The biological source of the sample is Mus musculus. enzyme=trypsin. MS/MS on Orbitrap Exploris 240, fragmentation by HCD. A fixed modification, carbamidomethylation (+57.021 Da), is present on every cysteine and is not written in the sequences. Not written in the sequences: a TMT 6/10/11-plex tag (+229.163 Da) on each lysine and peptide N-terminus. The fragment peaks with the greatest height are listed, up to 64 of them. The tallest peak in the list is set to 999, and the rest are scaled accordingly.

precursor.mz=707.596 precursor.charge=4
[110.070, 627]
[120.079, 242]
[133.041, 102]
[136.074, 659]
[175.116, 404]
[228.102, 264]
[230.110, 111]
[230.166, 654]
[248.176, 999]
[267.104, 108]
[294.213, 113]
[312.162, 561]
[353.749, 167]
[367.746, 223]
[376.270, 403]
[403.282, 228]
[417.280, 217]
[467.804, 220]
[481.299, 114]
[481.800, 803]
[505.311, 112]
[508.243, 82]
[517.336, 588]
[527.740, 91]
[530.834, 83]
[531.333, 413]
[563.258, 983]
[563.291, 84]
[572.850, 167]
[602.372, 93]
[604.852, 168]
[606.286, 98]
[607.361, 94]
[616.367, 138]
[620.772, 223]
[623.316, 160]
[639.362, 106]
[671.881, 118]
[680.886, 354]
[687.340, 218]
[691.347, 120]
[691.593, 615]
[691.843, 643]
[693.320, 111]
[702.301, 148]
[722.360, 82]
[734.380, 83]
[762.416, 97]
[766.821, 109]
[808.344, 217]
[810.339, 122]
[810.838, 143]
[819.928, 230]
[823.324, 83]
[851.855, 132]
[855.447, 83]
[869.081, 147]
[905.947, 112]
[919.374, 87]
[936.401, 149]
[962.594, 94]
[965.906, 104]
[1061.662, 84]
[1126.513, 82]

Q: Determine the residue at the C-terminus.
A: Arginine, i.e. R.

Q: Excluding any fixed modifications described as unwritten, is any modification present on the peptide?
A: Yes, this peptide has oxidation on M6 and deamidation on N10.

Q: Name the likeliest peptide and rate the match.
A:
* KFVEVM[+15.9949]SEYN[+0.9840]ATQSDYRER (near certain, 99%)

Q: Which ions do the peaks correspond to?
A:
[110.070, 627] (unknown)
[120.079, 242] (Imm-F)
[133.041, 102] (unknown)
[136.074, 659] (Imm-Y)
[175.116, 404] (y1)
[228.102, 264] (unknown)
[230.110, 111] (internal TQ)
[230.166, 654] (whole tag)
[248.176, 999] (unknown)
[267.104, 108] (unknown)
[294.213, 113] (b1(2+))
[312.162, 561] (y4(2+))
[353.749, 167] (unknown)
[367.746, 223] (b2(2+))
[376.270, 403] (unknown)
[403.282, 228] (unknown)
[417.280, 217] (b3(2+))
[467.804, 220] (unknown)
[481.299, 114] (unknown)
[481.800, 803] (b4(2+))
[505.311, 112] (unknown)
[508.243, 82] (unknown)
[517.336, 588] (unknown)
[527.740, 91] (y8(2+))
[530.834, 83] (unknown)
[531.333, 413] (b5(2+))
[563.258, 983] (y9(2+))
[563.291, 84] (unknown)
[572.850, 167] (unknown)
[602.372, 93] (unknown)
[604.852, 168] (b6(2+))
[606.286, 98] (y4-NH3)
[607.361, 94] (unknown)
[616.367, 138] (unknown)
[620.772, 223] (y10(2+))
[623.316, 160] (y4)
[639.362, 106] (b7-H2O(2+))
[671.881, 118] (unknown)
[680.886, 354] (unknown)
[687.340, 218] (unknown)
[691.347, 120] (unknown)
[691.593, 615] (parent-CH4SO(4+))
[691.843, 643] (parent-CH4SO(4+) M+1)
[693.320, 111] (unknown)
[702.301, 148] (y11(2+))
[722.360, 82] (unknown)
[734.380, 83] (unknown)
[762.416, 97] (unknown)
[766.821, 109] (y12(2+))
[808.344, 217] (y6-NH3)
[810.339, 122] (y13(2+))
[810.838, 143] (y13(2+) M+1)
[819.928, 230] (unknown)
[823.324, 83] (unknown)
[851.855, 132] (unknown)
[855.447, 83] (unknown)
[869.081, 147] (unknown)
[905.947, 112] (unknown)
[919.374, 87] (unknown)
[936.401, 149] (y7-NH3)
[962.594, 94] (b4)
[965.906, 104] (unknown)
[1061.662, 84] (b5)
[1126.513, 82] (unknown)